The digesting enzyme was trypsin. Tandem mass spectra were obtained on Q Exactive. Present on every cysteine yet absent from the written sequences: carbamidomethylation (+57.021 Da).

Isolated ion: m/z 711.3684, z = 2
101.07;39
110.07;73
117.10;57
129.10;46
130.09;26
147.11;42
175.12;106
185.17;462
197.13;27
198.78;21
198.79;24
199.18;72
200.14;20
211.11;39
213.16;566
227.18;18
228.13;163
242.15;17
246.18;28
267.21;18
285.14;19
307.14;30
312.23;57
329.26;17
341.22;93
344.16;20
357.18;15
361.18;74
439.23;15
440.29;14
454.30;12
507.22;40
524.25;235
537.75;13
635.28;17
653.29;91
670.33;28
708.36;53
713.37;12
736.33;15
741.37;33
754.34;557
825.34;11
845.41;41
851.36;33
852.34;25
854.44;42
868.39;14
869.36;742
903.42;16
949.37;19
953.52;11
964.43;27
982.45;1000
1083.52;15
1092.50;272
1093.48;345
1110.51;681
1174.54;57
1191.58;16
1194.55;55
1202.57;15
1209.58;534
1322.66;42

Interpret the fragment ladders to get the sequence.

Precursor (2+) at m/z 711.3684: neutral mass 1420.722 Da.

y series from the C-terminal end, starting value H2O + H+ (19.018):
y1 175.12: +156.10 = R
y 361.18: +186.06 = perhaps W, or A + D, or E + G (order unknown)
y 524.25: +163.07 = Y
y 653.29: +129.04 = E
y 754.34: +101.05 = T
y 869.36: +115.02 = D
y 982.45: +113.09 = L/I
y 1110.51: +128.06 = Q
y 1209.58: +99.07 = V
y 1322.66: +113.08 = L/I
MH+ - last y ion: 99.07 = V

The b ladder begins at 1.007 (a proton) and is read from the N-terminus:
b2 213.16: +212.15 = perhaps L/I + V (order unknown)
b3 312.23: +99.07 = V
b4 440.29: +128.06 = Q

The steps fix VLVQLDTEY(186.06 Da)R, where a mass stands for residues that they leave open. L = Leu or Ile.

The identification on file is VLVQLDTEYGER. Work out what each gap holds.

Gap 186.06 -> GE (186.064)
The whole peptide comes to 1420.720 Da, against 1420.722 measured.

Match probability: 0.99
Interpreted peaks: {"immonium Q": 101.07, "y1": 175.12, "a2": 185.17, "internal VQ-CO": 200.14, "b2": 213.16, "internal VQ": 228.13, "internal QL": 242.15, "b3": 312.23, "internal LVQ": 341.22, "y3-NH3": 344.16, "internal QLD": 357.18, "y3": 361.18, "b4": 440.29, "internal LVQL": 454.30, "y4-NH3": 507.22, "y4": 524.25, "y5-H2O": 635.28, "y5": 653.29, "y6-H2O": 736.33, "y6": 754.34, "y7-H2O": 851.36, "y7-NH3": 852.34, "y7": 869.36, "y8-H2O": 964.43, "y8": 982.45, "y9-H2O": 1092.50, "y9-NH3": 1093.48, "y9": 1110.51, "y10": 1209.58, "y11": 1322.66}